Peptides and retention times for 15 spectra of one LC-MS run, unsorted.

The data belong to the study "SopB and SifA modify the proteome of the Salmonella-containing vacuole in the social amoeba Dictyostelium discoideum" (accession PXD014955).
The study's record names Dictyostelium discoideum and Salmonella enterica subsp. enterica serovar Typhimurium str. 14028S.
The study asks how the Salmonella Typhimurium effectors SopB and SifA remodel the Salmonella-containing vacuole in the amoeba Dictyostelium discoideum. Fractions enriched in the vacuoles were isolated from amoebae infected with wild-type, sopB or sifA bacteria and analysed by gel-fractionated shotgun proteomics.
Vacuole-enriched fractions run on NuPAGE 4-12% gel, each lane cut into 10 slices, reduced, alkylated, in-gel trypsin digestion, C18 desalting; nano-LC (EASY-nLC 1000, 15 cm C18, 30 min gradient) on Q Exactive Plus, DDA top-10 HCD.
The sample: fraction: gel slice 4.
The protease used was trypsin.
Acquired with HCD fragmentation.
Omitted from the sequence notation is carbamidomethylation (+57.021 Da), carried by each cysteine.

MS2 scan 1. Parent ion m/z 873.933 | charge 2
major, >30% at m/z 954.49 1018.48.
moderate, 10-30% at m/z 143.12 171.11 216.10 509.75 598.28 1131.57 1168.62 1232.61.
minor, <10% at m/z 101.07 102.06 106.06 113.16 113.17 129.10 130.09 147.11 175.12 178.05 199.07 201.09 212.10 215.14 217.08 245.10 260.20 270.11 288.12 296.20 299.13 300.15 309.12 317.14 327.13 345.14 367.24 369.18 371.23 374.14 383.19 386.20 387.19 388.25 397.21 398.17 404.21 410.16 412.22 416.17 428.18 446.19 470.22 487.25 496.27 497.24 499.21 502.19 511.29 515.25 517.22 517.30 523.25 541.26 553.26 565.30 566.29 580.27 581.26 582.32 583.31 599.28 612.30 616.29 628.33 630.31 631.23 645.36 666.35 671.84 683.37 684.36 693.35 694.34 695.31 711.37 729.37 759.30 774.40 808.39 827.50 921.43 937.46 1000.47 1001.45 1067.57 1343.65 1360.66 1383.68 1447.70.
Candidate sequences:
#1 VAESQTLPM[+15.9949]EQEQLK | very strong, 99%
Peaks accounted for:
101.07 Imm-Q
102.06 Imm-E
129.10 y1-18
130.09 y1-17
143.12 a2
147.11 y1
171.11 b2
199.07 internal ES-18
201.09 internal AE
215.14 internal TL
216.10 internal SQ
217.08 internal ES
245.10 internal PM[+15.9949]
260.20 y2
270.11 internal AES-18
288.12 internal AES
299.13 internal SQT-18
300.15 b3
317.14 internal SQT
327.13 internal ESQ-18
345.14 internal ESQ
369.18 b4-18
371.23 y3-17
374.14 internal PM[+15.9949]E
387.19 b4
388.25 y3
446.19 internal ESQT
487.25 a5
497.24 b5-18
502.19 internal PM[+15.9949]EQ
509.75 y8(2+)
515.25 b5
517.30 y4
566.29 y9(2+)
598.28 b6-18
616.29 b6
628.33 y5-17
645.36 y5
671.84 y11-18(2+)
711.37 b7-18
729.37 b7
759.30 internal PM[+15.9949]EQEQ
774.40 y6
921.43 y7
954.49 y8-64
1000.47 y8-18
1001.45 y8-17
1018.48 y8
1067.57 y9-64
1131.57 y9
1168.62 y10-64
1232.61 y10
1343.65 y11-17
1360.66 y11
1447.70 y12
Eluted at 9.7 min

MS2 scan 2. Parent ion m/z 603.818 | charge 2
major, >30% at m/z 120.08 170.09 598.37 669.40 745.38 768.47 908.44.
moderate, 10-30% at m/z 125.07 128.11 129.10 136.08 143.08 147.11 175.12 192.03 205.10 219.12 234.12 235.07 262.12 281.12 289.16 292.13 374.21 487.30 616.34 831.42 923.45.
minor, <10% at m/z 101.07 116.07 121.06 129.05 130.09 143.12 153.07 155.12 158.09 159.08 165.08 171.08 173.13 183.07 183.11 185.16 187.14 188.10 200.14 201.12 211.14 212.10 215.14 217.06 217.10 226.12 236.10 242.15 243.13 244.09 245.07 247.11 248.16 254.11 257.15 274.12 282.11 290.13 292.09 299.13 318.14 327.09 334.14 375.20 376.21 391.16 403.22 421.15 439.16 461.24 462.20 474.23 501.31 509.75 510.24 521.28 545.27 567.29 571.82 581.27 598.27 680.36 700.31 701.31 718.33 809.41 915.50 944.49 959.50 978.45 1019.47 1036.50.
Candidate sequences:
#1 FGSM[+15.9949]VAPLVGGR | very strong, 99%
Peaks accounted for:
120.08 Imm-F
158.09 y1-17
175.12 y1
205.10 b2
274.12 b3-18
289.16 y3
292.09 internal GSM[+15.9949]
292.13 b3
318.14 internal M[+15.9949]VA
334.14 internal SM[+15.9949]V
421.15 b4-18
439.16 b4
474.23 b5-64
501.31 y5
521.28 y11-18(2+)
545.27 b6-64
571.82 precursor-64(2+)
598.37 y6
669.40 y7
768.47 y8
915.50 y9
Eluted at 11.9 min

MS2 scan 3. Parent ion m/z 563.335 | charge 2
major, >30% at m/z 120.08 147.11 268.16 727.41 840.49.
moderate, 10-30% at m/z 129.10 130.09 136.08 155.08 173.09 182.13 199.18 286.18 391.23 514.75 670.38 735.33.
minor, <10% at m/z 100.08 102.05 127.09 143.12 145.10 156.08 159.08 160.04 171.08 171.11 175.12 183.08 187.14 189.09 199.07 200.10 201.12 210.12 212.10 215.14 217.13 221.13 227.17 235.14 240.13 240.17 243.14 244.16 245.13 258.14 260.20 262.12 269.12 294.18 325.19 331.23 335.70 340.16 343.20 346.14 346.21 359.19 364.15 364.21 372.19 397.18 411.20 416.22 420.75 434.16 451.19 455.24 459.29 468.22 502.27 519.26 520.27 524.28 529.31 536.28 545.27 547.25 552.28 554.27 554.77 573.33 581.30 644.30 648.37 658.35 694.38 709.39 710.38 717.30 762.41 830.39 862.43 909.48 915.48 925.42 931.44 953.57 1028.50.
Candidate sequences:
#1 ATIIGPNQALK | very strong, 99%
Peaks accounted for:
129.10 y1-18
130.09 y1-17
143.12 internal IG-28
145.10 a2
147.11 y1
155.08 b2-18
171.11 internal IG
173.09 b2
187.14 internal TI-28
199.18 internal II-28
200.10 internal QA
212.10 internal PN
215.14 internal TI
227.17 internal II
260.20 y2
268.16 b3-18
269.12 internal GPN
286.18 b3
331.23 y3
335.70 y6(2+)
340.16 internal PNQ
364.21 y7(2+)
397.18 internal GPNQ
411.20 internal PNQA
420.75 y8(2+)
459.29 y4
524.28 internal PNQAL
573.33 y5
670.38 y6
710.38 y7-17
727.41 y7
840.49 y8
953.57 y9
Eluted at 10.0 min

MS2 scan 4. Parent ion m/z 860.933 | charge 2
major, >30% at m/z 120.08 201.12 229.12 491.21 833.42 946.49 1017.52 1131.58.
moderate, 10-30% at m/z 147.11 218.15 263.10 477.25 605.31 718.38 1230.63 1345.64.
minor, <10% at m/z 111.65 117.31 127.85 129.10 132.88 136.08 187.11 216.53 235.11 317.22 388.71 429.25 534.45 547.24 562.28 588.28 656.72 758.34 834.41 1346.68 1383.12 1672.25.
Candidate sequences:
#1 DIFDVNALDLQCVAK | very strong, 99%
Peaks accounted for:
120.08 Imm-F
129.10 y1-18
147.11 y1
201.12 a2
218.15 y2
229.12 b2
235.11 internal FD-28
263.10 internal FD
317.22 y3
477.25 y4
491.21 b4
588.28 y5-17
605.31 y5
718.38 y6
758.34 b7-17
833.42 y7
946.49 y8
1017.52 y9
1131.58 y10
1230.63 y11
1345.64 y12
Eluted at 21.3 min

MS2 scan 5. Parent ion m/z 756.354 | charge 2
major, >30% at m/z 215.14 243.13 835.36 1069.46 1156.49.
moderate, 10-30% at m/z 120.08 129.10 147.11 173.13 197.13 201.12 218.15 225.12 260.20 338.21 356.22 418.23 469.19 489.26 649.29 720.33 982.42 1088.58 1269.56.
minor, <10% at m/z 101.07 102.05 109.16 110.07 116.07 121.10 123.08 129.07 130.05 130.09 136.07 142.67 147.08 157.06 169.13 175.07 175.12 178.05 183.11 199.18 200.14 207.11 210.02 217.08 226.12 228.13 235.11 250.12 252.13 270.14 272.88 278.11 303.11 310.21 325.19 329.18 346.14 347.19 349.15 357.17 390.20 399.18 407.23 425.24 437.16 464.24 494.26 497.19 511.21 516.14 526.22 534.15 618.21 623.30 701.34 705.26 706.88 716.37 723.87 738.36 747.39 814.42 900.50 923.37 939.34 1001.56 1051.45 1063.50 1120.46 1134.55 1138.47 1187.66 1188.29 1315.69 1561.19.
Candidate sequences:
#1 EILSSFDACAAEAK | very strong, 99%
Peaks accounted for:
102.05 a1
120.08 Imm-F
129.10 y1-18
130.09 y1-17
147.08 internal SS-28
147.11 y1
157.06 internal SS-18
175.07 internal SS
200.14 y2-18
201.12 y2-17
207.11 internal SF-28
215.14 a2
218.15 y2
225.12 b2-18
235.11 internal SF
243.13 b2
303.11 internal ACA
329.18 y3-18
338.21 b3-18
347.19 y3
356.22 b3
418.23 y4
425.24 b4-18
437.16 internal SSFD
489.26 y5
526.22 y10-18(2+)
649.29 y6
720.33 y7
835.36 y8
982.42 y9
1051.45 y10-18
1069.46 y10
1138.47 y11-18
1156.49 y11
1269.56 y12
Eluted at 13.8 min

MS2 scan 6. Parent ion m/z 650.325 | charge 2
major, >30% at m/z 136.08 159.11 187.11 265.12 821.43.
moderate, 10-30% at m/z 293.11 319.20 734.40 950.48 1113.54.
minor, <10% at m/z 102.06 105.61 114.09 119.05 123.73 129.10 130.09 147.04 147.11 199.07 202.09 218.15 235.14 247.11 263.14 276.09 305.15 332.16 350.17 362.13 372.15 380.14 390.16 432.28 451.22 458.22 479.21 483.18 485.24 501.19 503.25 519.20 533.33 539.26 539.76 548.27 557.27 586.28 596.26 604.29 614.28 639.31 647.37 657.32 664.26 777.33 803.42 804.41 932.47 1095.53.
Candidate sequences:
#1 SVYESSNTITAK | very strong, 99%
Peaks accounted for:
102.06 Imm-E
129.10 y1-18
130.09 y1-17
136.08 Imm-Y
147.11 y1
159.11 a2
187.11 b2
218.15 y2
235.14 internal VY-28
263.14 internal VY
265.12 internal YE-28
293.11 internal YE
319.20 y3
332.16 b3-18
350.17 b3
362.13 internal YES-18
380.14 internal YES
390.16 internal SSNT
432.28 y4
451.22 a4
479.21 b4
533.33 y5
548.27 y10-18(2+)
557.27 y10(2+)
647.37 y6
734.40 y7
803.42 y8-18
804.41 y8-17
821.43 y8
932.47 y9-18
950.48 y9
1095.53 y10-18
1113.54 y10
Eluted at 8.7 min

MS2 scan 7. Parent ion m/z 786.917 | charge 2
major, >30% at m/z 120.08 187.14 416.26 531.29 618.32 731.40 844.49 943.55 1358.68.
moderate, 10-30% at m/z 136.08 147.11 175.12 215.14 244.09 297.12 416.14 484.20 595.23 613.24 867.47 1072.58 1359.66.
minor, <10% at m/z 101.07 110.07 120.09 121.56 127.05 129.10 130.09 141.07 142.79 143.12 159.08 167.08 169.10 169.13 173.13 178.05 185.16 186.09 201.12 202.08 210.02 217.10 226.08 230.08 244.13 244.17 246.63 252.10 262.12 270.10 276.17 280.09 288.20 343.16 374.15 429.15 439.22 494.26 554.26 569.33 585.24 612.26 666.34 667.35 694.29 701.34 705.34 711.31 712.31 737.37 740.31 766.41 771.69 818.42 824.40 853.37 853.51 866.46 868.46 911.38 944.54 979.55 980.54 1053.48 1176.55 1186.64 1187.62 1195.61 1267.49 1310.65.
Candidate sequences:
#1 TLGDNEVLLSDGAIR | very strong, 99%
Peaks accounted for:
173.13 internal LS-28
175.12 y1
187.14 a2
201.12 internal LS
202.08 internal DN-28
215.14 b2
226.08 internal NE-18
230.08 internal DN
244.09 internal NE
244.17 a3
288.20 y2
343.16 internal NEV
416.14 internal GDNE
416.26 y4
484.20 b5-17
531.29 y5
612.26 b6-18
613.24 b6-17
618.32 y6
712.31 b7-17
731.40 y7
844.49 y8
943.55 y9
1186.64 y11
1358.68 y13
Eluted at 15.1 min

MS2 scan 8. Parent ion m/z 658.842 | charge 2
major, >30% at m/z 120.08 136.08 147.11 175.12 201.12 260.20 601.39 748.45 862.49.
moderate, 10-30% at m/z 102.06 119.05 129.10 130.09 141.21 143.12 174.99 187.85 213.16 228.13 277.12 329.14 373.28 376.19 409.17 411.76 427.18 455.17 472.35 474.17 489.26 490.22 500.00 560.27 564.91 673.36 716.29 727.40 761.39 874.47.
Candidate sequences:
#1 [-17.0265]-QDDLNFEVILK | very strong, 99%
Peaks accounted for:
102.06 Imm-E
120.08 Imm-F
129.10 y1-18
130.09 y1-17
147.11 y1
213.16 internal VI
228.13 internal LN
260.20 y2
277.12 internal FE
373.28 y3
376.19 internal FEV
427.18 a4
455.17 b4
472.35 y4
490.22 internal DLNF
601.39 y5
716.29 b6
748.45 y6
862.49 y7
Eluted at 22.2 min

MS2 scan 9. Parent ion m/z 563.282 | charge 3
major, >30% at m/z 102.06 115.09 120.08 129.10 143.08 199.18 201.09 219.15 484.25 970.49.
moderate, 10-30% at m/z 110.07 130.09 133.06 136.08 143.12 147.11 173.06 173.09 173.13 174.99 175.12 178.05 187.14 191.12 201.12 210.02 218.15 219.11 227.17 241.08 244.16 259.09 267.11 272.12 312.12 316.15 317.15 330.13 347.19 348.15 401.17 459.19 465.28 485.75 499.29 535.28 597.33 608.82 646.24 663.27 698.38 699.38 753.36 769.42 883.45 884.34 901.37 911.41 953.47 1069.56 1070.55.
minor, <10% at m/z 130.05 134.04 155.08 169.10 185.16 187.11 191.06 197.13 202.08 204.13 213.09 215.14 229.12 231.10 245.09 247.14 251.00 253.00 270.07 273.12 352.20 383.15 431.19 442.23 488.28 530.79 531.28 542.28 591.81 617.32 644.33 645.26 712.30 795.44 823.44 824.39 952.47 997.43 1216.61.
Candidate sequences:
#1 AAEEAFVSNATIHEAK | very strong, 99%
Peaks accounted for:
102.06 Imm-E
110.07 Imm-H
115.09 a2
120.08 Imm-F
129.10 y1-18
130.09 y1-17
143.08 b2
147.11 y1
155.08 internal AT-18
169.10 internal VS-18
173.09 internal AT
187.11 internal VS
187.14 internal TI-28
191.12 internal AF-28
197.13 internal TI-18
201.09 internal AE
201.12 y2-17
202.08 internal SN
215.14 internal TI
218.15 y2
219.11 internal AF
219.15 internal FV-28
231.10 internal EE-28
241.08 internal EE-18
247.14 internal FV
259.09 internal EE
267.11 internal HE
272.12 b3
312.12 internal AEE-18
330.13 internal AEE
347.19 y3
348.15 internal EAF
352.20 internal TIH
383.15 b4-18
401.17 b4
442.23 y8(2+)
484.25 y4
485.75 y9(2+)
535.28 y10(2+)
597.33 y5
608.82 y11(2+)
644.33 y12(2+)
698.38 y6
769.42 y7
883.45 y8
952.47 y9-18
953.47 y9-17
970.49 y9
1069.56 y10
1216.61 y11
Eluted at 9.7 min

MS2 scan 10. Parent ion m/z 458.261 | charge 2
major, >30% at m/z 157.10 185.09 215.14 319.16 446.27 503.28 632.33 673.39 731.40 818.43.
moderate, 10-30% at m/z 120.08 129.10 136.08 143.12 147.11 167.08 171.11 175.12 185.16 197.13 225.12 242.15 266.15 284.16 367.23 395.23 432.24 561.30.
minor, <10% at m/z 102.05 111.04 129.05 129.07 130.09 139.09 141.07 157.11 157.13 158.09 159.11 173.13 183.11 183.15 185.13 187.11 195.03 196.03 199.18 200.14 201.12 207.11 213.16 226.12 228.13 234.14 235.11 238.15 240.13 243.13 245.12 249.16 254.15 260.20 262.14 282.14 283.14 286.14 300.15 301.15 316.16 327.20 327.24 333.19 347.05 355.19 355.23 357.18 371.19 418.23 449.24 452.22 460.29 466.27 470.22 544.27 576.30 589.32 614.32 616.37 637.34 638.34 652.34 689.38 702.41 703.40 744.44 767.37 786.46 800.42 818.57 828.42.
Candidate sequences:
#1 ELGLAIGDK | very strong, 99%
Peaks accounted for:
102.05 a1
129.10 y1-18
130.09 y1-17
147.11 y1
215.14 a2
225.12 b2-18
242.15 internal GLA
243.13 b2
262.14 y2
282.14 b3-18
286.14 internal IGD
300.15 b3
301.15 y3-18
319.16 y3
355.23 internal LGLA
357.18 internal AIGD
395.23 b4-18
432.24 y4
503.28 y5
616.37 y6
673.39 y7
786.46 y8
Eluted at 11.6 min

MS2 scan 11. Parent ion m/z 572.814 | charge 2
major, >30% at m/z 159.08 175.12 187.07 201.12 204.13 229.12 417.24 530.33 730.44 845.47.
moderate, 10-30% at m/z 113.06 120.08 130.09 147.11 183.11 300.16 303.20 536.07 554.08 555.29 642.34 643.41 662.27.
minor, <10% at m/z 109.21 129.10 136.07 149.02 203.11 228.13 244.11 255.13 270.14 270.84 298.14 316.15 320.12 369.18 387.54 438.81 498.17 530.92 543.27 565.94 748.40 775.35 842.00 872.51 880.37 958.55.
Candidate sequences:
#1 DALDSILNVGK | very strong, 99%
Peaks accounted for:
129.10 y1-18
130.09 y1-17
147.11 y1
159.08 a2
183.11 internal SI-18
187.07 b2
201.12 internal SI
204.13 y2
228.13 internal LN
229.12 internal LD
298.14 internal LDS-18
300.16 b3
303.20 y3
316.15 internal LDS
417.24 y4
530.33 y5
643.41 y6
730.44 y7
845.47 y8
958.55 y9
Eluted at 18.1 min

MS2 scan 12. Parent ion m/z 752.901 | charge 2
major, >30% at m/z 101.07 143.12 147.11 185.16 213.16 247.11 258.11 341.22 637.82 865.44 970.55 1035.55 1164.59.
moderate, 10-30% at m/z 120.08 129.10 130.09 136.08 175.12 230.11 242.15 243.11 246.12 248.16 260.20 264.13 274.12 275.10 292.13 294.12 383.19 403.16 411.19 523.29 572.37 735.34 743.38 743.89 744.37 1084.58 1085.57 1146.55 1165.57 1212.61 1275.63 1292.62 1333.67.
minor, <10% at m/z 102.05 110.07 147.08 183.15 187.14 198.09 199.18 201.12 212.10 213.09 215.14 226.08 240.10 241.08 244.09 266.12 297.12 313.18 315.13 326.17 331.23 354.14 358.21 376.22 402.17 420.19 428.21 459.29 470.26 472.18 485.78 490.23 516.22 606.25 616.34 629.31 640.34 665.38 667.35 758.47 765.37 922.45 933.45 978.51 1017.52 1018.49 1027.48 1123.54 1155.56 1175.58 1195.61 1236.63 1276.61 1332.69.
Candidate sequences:
#1 VIQEGLLNDFQTK | very strong, 98%
Peaks accounted for:
101.07 Imm-Q
102.05 Imm-E
120.08 Imm-F
129.10 y1-18
130.09 y1-17
147.11 y1
185.16 a2
213.16 b2
248.16 y2
297.12 internal QEG-18
315.13 internal QEG
341.22 b3
358.21 y3-18
376.22 y3
428.21 internal IQEG
470.26 b4
490.23 internal LNDF
523.29 y4
637.82 y11-18(2+)
743.89 precursor-18(2+)
865.44 y7
978.51 y8
1035.55 y9
1164.59 y10
1275.63 y11-17
Eluted at 15.3 min

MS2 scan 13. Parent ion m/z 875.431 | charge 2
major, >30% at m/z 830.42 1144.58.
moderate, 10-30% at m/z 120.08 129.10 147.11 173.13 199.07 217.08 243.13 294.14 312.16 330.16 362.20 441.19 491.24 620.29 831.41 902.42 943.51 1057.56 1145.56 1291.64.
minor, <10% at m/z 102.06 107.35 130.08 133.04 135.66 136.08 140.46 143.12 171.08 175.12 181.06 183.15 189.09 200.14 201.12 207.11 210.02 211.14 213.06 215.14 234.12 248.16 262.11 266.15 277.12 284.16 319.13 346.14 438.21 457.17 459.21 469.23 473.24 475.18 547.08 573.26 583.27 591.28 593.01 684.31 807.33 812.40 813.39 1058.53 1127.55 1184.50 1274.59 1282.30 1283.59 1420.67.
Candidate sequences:
#1 ESIEFSNLPIEENTK | very strong, 99%
Peaks accounted for:
102.06 a1
120.08 Imm-F
129.10 y1-18
130.08 y1-17
147.11 y1
173.13 internal SI-28
183.15 internal LP-28
189.09 a2
199.07 b2-18
201.12 internal SI
211.14 internal LP
215.14 internal IE-28
217.08 b2
243.13 internal IE
248.16 y2
277.12 internal EF
312.16 b3-18
330.16 b3
362.20 y3
441.19 b4-18
459.21 b4
469.23 internal PIEE
473.24 y4-18
491.24 y4
583.27 internal PIEEN
620.29 y5
684.31 internal PIEENT
812.40 y7-18
813.39 y7-17
830.42 y7
902.42 b8-18
943.51 y8
1057.56 y9
1127.55 y10-17
1144.58 y10
1291.64 y11
Eluted at 16.1 min

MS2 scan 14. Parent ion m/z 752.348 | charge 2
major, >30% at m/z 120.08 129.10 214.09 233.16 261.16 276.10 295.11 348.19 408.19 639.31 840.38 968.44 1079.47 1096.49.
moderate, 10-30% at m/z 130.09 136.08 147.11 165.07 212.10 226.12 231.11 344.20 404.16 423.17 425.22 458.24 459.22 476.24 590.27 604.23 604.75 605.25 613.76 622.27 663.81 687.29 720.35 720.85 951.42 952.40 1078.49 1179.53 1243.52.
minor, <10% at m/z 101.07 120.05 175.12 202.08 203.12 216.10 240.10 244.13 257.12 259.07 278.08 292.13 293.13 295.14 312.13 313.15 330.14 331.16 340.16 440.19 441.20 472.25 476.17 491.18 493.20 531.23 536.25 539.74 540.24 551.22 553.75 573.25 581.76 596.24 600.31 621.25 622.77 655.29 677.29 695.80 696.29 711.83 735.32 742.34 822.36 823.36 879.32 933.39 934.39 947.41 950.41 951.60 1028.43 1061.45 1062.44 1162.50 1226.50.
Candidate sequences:
#1 IFM[+15.9949]QQSNYQSNK | very strong, 99%
Peaks accounted for:
101.07 Imm-Q
120.08 Imm-F
129.10 y1-18
130.09 y1-17
136.08 Imm-Y
147.11 y1
202.08 internal SN
216.10 internal QS
233.16 a2
244.13 y2-17
257.12 internal QQ
261.16 b2
276.10 internal M[+15.9949]Q
292.13 internal YQ
295.11 internal FM[+15.9949]
330.14 internal QSN
331.16 y3-17
344.20 b3-64
348.19 y3
404.16 internal M[+15.9949]QQ
408.19 b3
423.17 internal FM[+15.9949]Q
458.24 y4-18
459.22 y4-17
472.25 b4-64
476.24 y4
493.20 internal QSNY
536.25 b4
539.74 y9-18(2+)
540.24 y9-17(2+)
551.22 internal FM[+15.9949]QQ
590.27 y10-64(2+)
600.31 b5-64
613.76 y10-17(2+)
622.27 y10(2+)
639.31 y5
663.81 y11-64(2+)
687.29 y11-17(2+)
695.80 y11(2+)
720.35 precursor-64(2+)
720.85 precursor-64(2+) isotope
823.36 y7-17
840.38 y7
951.42 y8-17
968.44 y8
1078.49 y9-18
1079.47 y9-17
1096.49 y9
1179.53 y10-64
1226.50 b10-17
1243.52 b10
Eluted at 8.5 min

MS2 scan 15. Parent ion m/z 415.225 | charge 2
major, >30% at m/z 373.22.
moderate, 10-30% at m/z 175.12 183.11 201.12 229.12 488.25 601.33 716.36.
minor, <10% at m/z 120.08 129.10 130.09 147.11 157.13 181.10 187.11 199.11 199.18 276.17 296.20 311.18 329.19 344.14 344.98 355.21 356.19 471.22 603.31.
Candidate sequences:
#1 LDIDPTR | very strong, 99%
Peaks accounted for:
175.12 y1
181.10 internal PT-18
199.11 internal PT
201.12 a2
229.12 b2
276.17 y2
344.14 internal DID
355.21 y3-18
356.19 y3-17
373.22 y3
471.22 y4-17
488.25 y4
601.33 y5
716.36 y6
Eluted at 9.4 min